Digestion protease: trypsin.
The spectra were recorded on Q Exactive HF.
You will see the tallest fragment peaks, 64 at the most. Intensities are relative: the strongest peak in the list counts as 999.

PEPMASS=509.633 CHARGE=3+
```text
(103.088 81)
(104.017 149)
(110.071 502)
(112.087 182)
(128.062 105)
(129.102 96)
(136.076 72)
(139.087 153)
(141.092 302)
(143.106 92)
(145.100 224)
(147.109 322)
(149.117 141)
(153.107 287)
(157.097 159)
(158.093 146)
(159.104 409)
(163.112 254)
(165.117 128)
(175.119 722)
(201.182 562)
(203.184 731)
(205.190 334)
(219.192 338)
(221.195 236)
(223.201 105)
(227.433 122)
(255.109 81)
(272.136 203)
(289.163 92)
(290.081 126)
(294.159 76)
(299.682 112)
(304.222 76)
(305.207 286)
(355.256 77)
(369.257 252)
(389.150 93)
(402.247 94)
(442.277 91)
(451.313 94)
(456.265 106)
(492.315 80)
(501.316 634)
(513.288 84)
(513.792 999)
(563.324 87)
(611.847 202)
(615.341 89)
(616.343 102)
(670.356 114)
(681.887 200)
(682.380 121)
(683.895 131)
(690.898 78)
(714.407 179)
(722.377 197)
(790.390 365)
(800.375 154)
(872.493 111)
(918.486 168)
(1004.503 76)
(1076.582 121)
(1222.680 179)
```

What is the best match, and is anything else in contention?
[+304.2054]-K[+304.2054]C[+71.0371]DVLNR (high, 90%)

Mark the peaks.
y1 175.119; y2 289.163; y3 402.247; y4 501.316; y5 616.343; y6 790.390; b1^2 369.257; b3^2 513.792; b4^2 563.324; y1-17 158.093; y2-17 272.136; int C[+71.0371]DV 389.150; immonium R-17 112.087

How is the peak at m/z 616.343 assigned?
The peak at m/z 616.343 is assigned to y5, which represents the last 5 residues (DVLNR), charge 1+.

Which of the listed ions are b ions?
b1, b3 and b4.

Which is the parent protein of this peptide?
Isoamyl acetate-hydrolyzing esterase 1 homolog (IAH1, A0A452EVP3), residues 46 to 52; the same sequence is also encoded elsewhere (other genes: 1).